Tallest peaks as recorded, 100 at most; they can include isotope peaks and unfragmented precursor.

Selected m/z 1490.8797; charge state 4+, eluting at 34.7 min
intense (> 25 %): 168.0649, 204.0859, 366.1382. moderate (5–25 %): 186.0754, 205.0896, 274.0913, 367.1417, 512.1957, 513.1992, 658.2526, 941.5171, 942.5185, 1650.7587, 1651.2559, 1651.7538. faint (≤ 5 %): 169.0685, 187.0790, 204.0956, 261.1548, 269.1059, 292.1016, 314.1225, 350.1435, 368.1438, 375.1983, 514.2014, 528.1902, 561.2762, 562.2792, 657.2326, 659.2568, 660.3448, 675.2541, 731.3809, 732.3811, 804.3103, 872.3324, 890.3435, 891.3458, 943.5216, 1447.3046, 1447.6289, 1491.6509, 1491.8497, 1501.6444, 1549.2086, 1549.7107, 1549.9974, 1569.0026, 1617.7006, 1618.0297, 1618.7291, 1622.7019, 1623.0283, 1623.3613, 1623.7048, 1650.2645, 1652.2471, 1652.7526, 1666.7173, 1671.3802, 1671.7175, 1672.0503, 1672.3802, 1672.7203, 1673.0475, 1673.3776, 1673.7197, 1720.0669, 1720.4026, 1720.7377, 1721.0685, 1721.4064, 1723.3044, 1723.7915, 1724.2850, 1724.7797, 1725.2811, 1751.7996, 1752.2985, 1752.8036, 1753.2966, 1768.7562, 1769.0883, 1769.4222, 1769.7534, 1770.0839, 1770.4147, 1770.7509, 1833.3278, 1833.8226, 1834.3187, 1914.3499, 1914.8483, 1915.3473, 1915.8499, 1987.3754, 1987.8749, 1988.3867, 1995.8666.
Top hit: MHYDQSQPPYYNVTAM(ox)NVPIAVWNGGK plus an N-glycan near 2864 Da; its composition is open
Match confidence: 90%
Ions assigned: HexNAc-2H2O oxonium = 168.0649, HexNAc-2H2O oxonium 13C = 169.0685, HexNAc-H2O oxonium = 186.0754, HexNAc-H2O oxonium 13C = 187.0790, HexNAc oxonium = 204.0859, HexNAc oxonium 13C = 205.0896, y3 = 261.1548, b2 = 269.1059, HexHexNAc oxonium = 366.1382, HexHexNAc oxonium 13C = 367.1417, HexHexNAc oxonium 13C2 = 368.1438, y4 = 375.1983, HexHexNAcFuc oxonium = 512.1957, HexHexNAcFuc oxonium 13C = 513.1992, HexHexNAcFuc oxonium 13C2 = 514.2014, Hex2HexNAc oxonium = 528.1902, y5 = 561.2762, y5 13C = 562.2792, y6 = 660.3448, b5 = 675.2541, y7 = 731.3809, y7 13C = 732.3811, b7-H2O = 872.3324, b7 = 890.3435, b7 13C = 891.3458, y9 = 941.5171, y9 13C = 942.5185, y9 13C2 = 943.5216, Y1²⁺ = 1650.2645, Y1²⁺ 13C = 1650.7587, Y1²⁺ 13C2 = 1651.2559, Y1²⁺ 13C3 = 1651.7538, Y2²⁺ = 1751.7996, Y2²⁺ 13C = 1752.2985, Y2²⁺ 13C2 = 1752.8036, Y2²⁺ 13C3 = 1753.2966

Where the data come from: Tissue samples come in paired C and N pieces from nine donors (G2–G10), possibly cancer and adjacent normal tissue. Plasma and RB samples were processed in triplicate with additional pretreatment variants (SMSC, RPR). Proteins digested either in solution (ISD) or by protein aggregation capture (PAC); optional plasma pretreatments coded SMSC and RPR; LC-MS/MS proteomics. Digestion protease: trypsin. Tandem mass spectra were obtained by HCD.